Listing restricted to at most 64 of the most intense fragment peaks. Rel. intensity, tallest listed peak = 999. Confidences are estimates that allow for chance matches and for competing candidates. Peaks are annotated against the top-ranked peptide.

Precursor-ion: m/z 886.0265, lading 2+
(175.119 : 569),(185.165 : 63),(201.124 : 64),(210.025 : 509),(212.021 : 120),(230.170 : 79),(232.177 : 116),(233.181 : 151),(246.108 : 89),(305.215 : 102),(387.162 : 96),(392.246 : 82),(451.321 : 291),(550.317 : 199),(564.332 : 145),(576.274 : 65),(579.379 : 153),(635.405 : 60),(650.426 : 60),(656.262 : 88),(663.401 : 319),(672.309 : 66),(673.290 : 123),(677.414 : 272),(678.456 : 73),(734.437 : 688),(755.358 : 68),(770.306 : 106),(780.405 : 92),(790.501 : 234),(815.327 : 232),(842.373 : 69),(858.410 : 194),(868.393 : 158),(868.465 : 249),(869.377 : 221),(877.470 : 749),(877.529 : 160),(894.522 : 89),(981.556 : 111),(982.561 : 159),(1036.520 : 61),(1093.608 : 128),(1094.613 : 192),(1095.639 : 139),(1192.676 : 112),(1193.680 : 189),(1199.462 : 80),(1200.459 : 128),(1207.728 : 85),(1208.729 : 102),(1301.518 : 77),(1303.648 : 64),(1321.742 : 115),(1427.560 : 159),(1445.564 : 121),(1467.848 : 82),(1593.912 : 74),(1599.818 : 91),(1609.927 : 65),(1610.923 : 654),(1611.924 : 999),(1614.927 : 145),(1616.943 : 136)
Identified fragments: 305.22 -> intact tag, 451.32 -> y1, 564.33 -> b3, 579.38 -> y2, 677.41 -> b4, 790.50 -> b5, 877.53 -> b6, 894.52 -> y5, 981.56 -> y6, 1093.61 -> b8, 1192.68 -> b9, 1207.73 -> y8, 1208.73 -> y8 isotope
Peptide: [+304.2071]-GTTLLSSEVQK[+304.2071], probability 0.99
Modifications: a TMTpro tag on the N-terminus and a TMTpro tag on K11; Molecular formula: C65[13C]14H137N15[15N]4O25; Cleavages seen: 7 of 10; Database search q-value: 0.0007; Protein: Cytoplasmic dynein 2 heavy chain 1 (Dync2h1, Q45VK7); Position in protein: 4102-4112

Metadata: Species: Mus musculus. Recorded for this sample: extract: streptavidin-enriched biotinylated proteins; fraction: fraction 7. Protein cleavage by trypsin. Fragmented using HCD.